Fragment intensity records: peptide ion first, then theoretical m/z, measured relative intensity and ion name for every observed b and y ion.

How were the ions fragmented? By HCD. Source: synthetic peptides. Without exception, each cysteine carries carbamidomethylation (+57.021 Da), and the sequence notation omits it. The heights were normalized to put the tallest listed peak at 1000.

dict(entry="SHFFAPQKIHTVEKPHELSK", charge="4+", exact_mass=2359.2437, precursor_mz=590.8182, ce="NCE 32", ions={147.113: (149, "y1+"), 225.098: (1000, "b2+"), 234.145: (85, "y2+"), 280.164: (43, "y7+++"), 355.695: (128, "y6++"), 372.167: (340, "b3+"), 419.743: (43, "y7++"), 435.570: (64, "y11+++"), 473.265: (43, "y12+++"), 476.271: (85, "y4+"), 519.235: (85, "b4+"), 584.322: (149, "y10++"), 590.272: (255, "b5+"), 591.000: (170, "y15+++"), 597.314: (43, "b10++"), 614.679: (170, "y16+++"), 652.852: (170, "y11++"), 663.702: (64, "y17+++"), 709.394: (85, "y12++"), 709.709: (43, "b18+++"), 710.383: (298, "y6+"), 712.725: (298, "y18+++"), 773.441: (85, "y13++"), 815.383: (64, "b7+"), 838.478: (43, "y7+"), 885.997: (383, "y15++"), 921.515: (106, "y16++"), 967.521: (64, "y8+"), 995.049: (43, "y17++"), 1066.589: (64, "y9+"), 1167.637: (64, "y10+"), 1304.696: (43, "y11+")})

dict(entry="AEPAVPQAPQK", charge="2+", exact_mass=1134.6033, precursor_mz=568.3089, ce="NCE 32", ions={147.113: (20, "y1+"), 201.087: (90, "b2+"), 298.140: (20, "b3+"), 334.690: (40, "y6++"), 369.177: (60, "b4+"), 372.224: (160, "y3+"), 384.224: (30, "y7++"), 443.261: (60, "y4+"), 468.269: (460, "y9++"), 571.320: (20, "y5+"), 668.373: (1000, "y6+"), 767.441: (150, "y7+"), 838.478: (90, "y8+"), 935.531: (150, "y9+")})

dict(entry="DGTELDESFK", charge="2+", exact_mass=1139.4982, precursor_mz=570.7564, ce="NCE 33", ions={147.113: (380, "y1+"), 173.056: (180, "b2+"), 274.103: (210, "b3+"), 294.181: (270, "y2+"), 381.213: (330, "y3+"), 403.146: (30, "b4+"), 484.732: (30, "y8++"), 510.256: (250, "y4+"), 625.283: (630, "y5+"), 738.367: (1000, "y6+"), 867.409: (660, "y7+"), 968.457: (120, "y8+"), 1025.479: (40, "y9+")})

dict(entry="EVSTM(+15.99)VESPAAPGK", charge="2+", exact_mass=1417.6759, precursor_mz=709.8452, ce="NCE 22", ions={204.134: (20, "y2+"), 229.118: (60, "b2+"), 301.187: (1000, "y3+"), 316.150: (20, "b3+"), 372.224: (70, "y4+"), 417.198: (10, "b4+"), 501.750: (50, "y10++"), 540.314: (130, "y6+"), 552.274: (80, "y11++"), 564.233: (70, "b5+"), 595.790: (160, "y12++"), 627.346: (140, "y7+"), 663.302: (60, "b6+"), 756.389: (200, "y8+"), 792.344: (30, "b7+"), 855.457: (130, "y9+"), 879.376: (40, "b8+"), 1002.492: (70, "y10+"), 1047.466: (20, "b10+"), 1103.540: (30, "y11+"), 1118.503: (200, "b11+"), 1190.572: (70, "y12+")})

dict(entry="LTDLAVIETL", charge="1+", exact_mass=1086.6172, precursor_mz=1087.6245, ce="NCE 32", ions={132.102: (44, "y1+"), 215.139: (187, "b2+"), 233.150: (110, "y2+"), 330.166: (923, "b3+"), 362.192: (33, "y3+"), 443.250: (341, "b4+"), 475.276: (11, "y4+"), 514.287: (1000, "b5+"), 613.356: (615, "b6+"), 726.440: (44, "b7+"), 855.482: (33, "b8+")})

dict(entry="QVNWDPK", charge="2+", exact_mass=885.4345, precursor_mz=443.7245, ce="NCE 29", ions={147.113: (90, "y1+"), 228.134: (30, "b2+"), 244.166: (1000, "y2+"), 273.140: (20, "y4++"), 342.177: (20, "b3+"), 359.193: (60, "y3+"), 545.272: (50, "y4+"), 643.283: (20, "b5+"), 659.315: (130, "y5+"), 758.383: (20, "y6+")})

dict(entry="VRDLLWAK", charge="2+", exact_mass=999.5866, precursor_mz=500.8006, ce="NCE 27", ions={147.113: (790, "y1+"), 218.150: (730, "y2+"), 256.177: (70, "b2+"), 371.204: (160, "b3+"), 392.229: (130, "b6++"), 404.229: (270, "y3+"), 427.748: (70, "b7++"), 451.266: (20, "y7++"), 484.288: (120, "b4+"), 517.313: (50, "y4+"), 597.372: (720, "b5+"), 630.397: (100, "y5+"), 745.424: (110, "y6+"), 783.451: (840, "b6+"), 854.488: (1000, "b7+")})